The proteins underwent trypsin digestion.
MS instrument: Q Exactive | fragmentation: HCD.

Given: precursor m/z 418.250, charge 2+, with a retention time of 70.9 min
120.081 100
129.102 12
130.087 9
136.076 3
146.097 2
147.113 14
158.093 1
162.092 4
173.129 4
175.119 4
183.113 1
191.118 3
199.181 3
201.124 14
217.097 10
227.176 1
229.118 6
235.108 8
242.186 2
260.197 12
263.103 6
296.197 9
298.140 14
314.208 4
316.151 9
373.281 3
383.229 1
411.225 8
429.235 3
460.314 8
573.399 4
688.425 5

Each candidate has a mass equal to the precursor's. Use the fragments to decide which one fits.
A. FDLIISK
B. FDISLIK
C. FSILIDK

Choice B, FDISLIK. Matches (b and y ions) = 5 for A, 7 for B and 3 for C.

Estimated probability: 99%
Annotation:
* 147.113 = y1
* 260.197 = y2
* 373.281 = y3
* 460.314 = y4
* 573.399 = y5
* 688.425 = y6
* 263.103 = b2
* 129.102 = y1-H2O
* 130.087 = y1-NH3
* 242.186 = y2-H2O
* 235.108 = a2
* 173.129 = internal IS-CO
* 183.113 = internal IS-H2O
* 199.181 = internal LI-CO
* 201.124 = internal IS
* 227.176 = internal LI
* 229.118 = internal DI
* 296.197 = internal ISL-H2O
* 298.140 = internal DIS-H2O
* 314.208 = internal ISL
* 316.151 = internal DIS
* 429.235 = internal DISL
* 120.081 = F immonium